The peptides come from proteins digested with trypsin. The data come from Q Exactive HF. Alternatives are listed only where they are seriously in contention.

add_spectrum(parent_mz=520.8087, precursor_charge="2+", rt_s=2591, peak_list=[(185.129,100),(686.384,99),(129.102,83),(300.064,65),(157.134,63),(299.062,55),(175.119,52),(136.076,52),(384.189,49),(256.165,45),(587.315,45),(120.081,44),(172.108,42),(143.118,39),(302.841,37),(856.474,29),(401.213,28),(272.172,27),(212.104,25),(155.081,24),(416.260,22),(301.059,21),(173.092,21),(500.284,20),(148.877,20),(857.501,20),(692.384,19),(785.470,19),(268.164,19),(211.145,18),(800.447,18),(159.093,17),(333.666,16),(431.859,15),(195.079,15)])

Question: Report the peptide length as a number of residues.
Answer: Residues: 10.

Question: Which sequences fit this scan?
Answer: ALAVVSVPER, probability 0.99

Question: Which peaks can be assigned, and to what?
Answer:
* 175.119 = y1+
* 401.213 = y3+
* 500.284 = y4+
* 587.315 = y5+
* 686.384 = y6+
* 185.129 = b2+
* 256.165 = b3+
* 384.189 = y3-NH3+
* 157.134 = a2+